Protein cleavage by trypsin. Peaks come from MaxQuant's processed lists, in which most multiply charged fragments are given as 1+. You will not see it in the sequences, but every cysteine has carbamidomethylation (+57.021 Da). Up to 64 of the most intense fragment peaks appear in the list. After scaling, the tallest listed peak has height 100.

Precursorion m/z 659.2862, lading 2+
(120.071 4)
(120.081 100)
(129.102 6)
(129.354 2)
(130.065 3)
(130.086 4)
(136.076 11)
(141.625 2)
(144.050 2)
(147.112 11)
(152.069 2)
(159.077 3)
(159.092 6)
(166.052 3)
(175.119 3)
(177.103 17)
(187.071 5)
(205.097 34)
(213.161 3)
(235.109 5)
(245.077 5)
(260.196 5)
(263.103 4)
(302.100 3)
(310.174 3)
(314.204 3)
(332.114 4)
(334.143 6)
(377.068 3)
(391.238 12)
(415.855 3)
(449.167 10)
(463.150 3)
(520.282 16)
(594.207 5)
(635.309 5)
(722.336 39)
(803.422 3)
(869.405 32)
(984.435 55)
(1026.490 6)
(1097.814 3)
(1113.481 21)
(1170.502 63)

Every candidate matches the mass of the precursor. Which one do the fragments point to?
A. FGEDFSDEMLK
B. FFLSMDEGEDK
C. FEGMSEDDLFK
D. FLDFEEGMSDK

A
b and y ions matched to peaks: 13 for A, 2 for B, 4 for C and 2 for D.

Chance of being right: 0.99
Marked peaks: 147.112 y1 +K, 260.196 y2 +L, 391.238 y3 +M, 520.282 y4 +E, 635.309 y5 +D, 722.336 y6 +S, 869.405 y7 +F, 984.435 y8 +D, 1113.481 y9 +E, 1170.502 y10 +G, 205.097 b2 +FG, 334.143 b3 +E, 449.167 b4 +D, 129.102 y1-H2O, 130.086 y1-NH3, 177.103 a2, 159.077 internal GE-CO, 187.071 internal GE, 235.109 internal FS, 245.077 internal ED, 263.103 internal DF, 302.100 internal GED, 463.150 internal SDEM, 120.081 immonium F